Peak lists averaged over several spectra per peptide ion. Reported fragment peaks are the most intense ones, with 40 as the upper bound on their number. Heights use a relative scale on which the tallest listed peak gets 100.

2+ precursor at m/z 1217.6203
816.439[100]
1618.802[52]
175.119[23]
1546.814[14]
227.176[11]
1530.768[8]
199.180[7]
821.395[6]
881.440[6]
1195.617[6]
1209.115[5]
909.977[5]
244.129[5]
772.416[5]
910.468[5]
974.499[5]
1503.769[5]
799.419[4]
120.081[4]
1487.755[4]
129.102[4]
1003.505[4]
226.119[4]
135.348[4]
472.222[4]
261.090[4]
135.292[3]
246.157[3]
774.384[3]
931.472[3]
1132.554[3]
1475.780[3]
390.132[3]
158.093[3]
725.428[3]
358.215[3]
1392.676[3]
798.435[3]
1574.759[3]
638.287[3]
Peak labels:
* 175.119 = y(1) +R
* 246.157 = y(2) +A
* 816.439 = y(7)
* 931.472 = y(8) +D
* 974.499 = y(18)^2+
* 227.176 = b(2) +LL
* 358.215 = b(3) +M
* 638.287 = b(5) +EE[+21.9819]
* 1503.769 = b(14)
* 1618.802 = b(15) +D
* 158.093 = y(1)-NH3
* 798.435 = y(7)-H2O
* 799.419 = y(7)-NH3
* 199.180 = a(2)
* 1475.780 = a(14)
* 1209.115 = precursor-NH3^2+
* 261.090 = int. ME
* 472.222 = int. PLTC[+57.0215]
Ranked matches:
1. LLMEETGIPVVVAEDPLTC[+57.0215]VAR, carrying a sodium ion in place of a proton (+21.982 Da) at an undetermined site | fairly confident, 90%
Protein: Cell shape-determining protein MreB (mreB, P0A9X4); Location: 306-327

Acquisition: Sample species: Escherichia coli. Fragmentation by HCD.